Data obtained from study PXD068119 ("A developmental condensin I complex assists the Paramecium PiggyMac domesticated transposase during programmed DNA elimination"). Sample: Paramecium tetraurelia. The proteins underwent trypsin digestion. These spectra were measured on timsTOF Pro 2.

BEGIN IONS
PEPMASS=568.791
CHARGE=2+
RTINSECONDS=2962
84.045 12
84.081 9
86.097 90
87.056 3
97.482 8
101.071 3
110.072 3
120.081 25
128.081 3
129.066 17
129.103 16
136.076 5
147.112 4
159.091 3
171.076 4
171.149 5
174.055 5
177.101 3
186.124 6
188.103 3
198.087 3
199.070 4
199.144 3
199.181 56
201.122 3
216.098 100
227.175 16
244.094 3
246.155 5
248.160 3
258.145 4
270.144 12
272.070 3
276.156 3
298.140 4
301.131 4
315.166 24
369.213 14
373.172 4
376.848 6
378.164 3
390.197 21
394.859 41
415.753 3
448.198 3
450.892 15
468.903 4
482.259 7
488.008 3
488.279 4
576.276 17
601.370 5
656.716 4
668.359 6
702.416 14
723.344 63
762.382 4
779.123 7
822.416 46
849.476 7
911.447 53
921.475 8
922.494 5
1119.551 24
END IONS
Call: TNVVFWNEK
Assignment confidence: near certain, 99%
Modifications: none; Calculated monoisotopic mass: 1135.5662 Da; Bonds covered: 7 of 8; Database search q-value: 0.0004; Stretches of unproven order: T1-N2
Ion assignments:
imm. E-H2O	84.045
imm. K-NH3	84.081
imm. N	87.056
imm. F	120.081
y1-H2O	129.103
y1	147.112
imm. W	159.091
a2	188.103
b2-H2O	198.087
b2-NH3	199.070
b2	216.098
y2-H2O	258.145
y2	276.156
b3-NH3	298.140
b3	315.166
y3-NH3	373.172
y3	390.197
int FWN	448.198
y4	576.276
y5	723.344
y6	822.416
y7	921.475